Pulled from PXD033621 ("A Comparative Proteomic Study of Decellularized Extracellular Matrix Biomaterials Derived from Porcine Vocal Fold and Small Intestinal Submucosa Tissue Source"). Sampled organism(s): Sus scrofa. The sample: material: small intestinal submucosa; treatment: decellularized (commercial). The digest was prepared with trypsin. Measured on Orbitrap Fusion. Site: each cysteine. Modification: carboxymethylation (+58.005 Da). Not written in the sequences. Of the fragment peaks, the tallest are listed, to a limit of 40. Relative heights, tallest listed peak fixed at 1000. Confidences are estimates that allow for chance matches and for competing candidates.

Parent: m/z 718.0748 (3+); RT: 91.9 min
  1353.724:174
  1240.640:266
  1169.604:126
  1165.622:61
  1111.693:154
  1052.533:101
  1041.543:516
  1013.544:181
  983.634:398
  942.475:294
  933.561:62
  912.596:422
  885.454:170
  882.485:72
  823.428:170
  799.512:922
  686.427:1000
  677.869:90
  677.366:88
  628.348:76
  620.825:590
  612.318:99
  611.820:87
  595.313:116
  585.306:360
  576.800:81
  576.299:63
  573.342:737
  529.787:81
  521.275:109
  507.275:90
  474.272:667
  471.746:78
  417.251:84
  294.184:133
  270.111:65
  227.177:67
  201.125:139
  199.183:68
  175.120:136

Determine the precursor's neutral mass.
Mass (neutral) 2151.203 Da, computed as (m/z − 1.00728) × 3.

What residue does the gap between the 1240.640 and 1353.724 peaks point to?
The interval measures 113.084 and matches leucine or isoleucine (L/I), residue mass 113.084.

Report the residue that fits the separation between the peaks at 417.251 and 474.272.
Measured gap 57.021 versus residue mass 57.021: a match to glycine (G).

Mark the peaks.
175.120,y1
199.183,internal LI-CO
227.177,internal LI
270.111,b3-H2O
417.251,y3
471.746,b9++
474.272,y4
521.275,b10++
573.342,y5
576.299,b11-H2O++
576.800,b11-H2O++ M+1
585.306,b11++
611.820,b12-H2O++
612.318,b12-H2O++ M+1
620.825,b12++
628.348,b6
677.366,b13++
677.869,b13++ M+1
686.427,y6
799.512,y7
885.454,b8
912.596,y8
942.475,b9
983.634,y9
1013.544,a10
1041.543,b10
1111.693,y10
1169.604,b11
1240.640,b12
1353.724,b13

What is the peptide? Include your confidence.
ASEALRQEGVQALILVGLER
Conf.: 0.99

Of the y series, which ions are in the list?
y1, y3, y4, y5, y6, y7, y8, y9 and y10.

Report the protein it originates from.
Collagen alpha-3(VI) chain (COL6A3, A0A8D0XST9), residues 1964 to 1983 (not unique: other genes encoding it, 85).

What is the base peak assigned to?
The peak at m/z 686.427 belongs to y6, i.e. the last 6 residues (LVGLER), charge 1+.

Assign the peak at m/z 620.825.
The signal at m/z 620.825 is annotated b12++: the first 12 residues (ASEALRQEGVQA), charge 2+.